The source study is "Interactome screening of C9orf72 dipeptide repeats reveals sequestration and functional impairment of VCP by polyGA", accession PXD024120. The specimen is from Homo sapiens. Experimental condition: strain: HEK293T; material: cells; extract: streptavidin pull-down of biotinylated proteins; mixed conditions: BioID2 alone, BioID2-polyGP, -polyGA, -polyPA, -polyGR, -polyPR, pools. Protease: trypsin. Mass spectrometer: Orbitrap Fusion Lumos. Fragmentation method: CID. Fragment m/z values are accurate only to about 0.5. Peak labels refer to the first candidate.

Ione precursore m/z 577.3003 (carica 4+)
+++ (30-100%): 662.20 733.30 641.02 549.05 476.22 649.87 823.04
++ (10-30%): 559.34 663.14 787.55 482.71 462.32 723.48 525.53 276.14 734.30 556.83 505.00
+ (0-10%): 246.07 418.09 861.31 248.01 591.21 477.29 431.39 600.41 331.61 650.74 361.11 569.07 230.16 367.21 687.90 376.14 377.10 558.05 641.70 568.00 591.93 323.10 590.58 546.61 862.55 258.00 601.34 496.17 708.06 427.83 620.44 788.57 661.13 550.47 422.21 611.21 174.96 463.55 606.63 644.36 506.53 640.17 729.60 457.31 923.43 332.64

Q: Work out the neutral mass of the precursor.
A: 2305.172 Da. Working: subtract the proton mass 1.00728 from the m/z, then multiply by 4.

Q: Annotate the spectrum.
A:
m/z 174.96: y(1) +R
m/z 246.07: y(2) +A
m/z 361.11: y(3) +D
m/z 476.22: y(4) +D
m/z 662.20: y(5) +W
m/z 331.61: y(5)^2
m/z 733.30: y(6) +A
m/z 861.31: y(7) +Q
m/z 505.00: y(8)^2 +F
m/z 556.83: b(8)^2
m/z 600.41: b(9)^2 +S
m/z 649.87: b(10)^2 +V
m/z 723.48: b(11)^2 +F
m/z 787.55: b(12)^2 +Q
m/z 823.04: b(13)^2 +A
m/z 641.02: b(10)-18^2
m/z 477.29: y(4) 13C
m/z 663.14: y(5) 13C
m/z 734.30: y(6) 13C

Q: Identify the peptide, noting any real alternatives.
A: [+229.1629]-FSDHVALLSVFQAWDDAR
Confidence: confident
Other possibilities: none

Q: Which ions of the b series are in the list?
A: b8, b9, b10, b11, b12 and b13.

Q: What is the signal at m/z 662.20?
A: That's y(5) at m/z 662.20, in other words the last 5 residues (WDDAR), charge 1+.

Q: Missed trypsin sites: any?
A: No missed cleavages.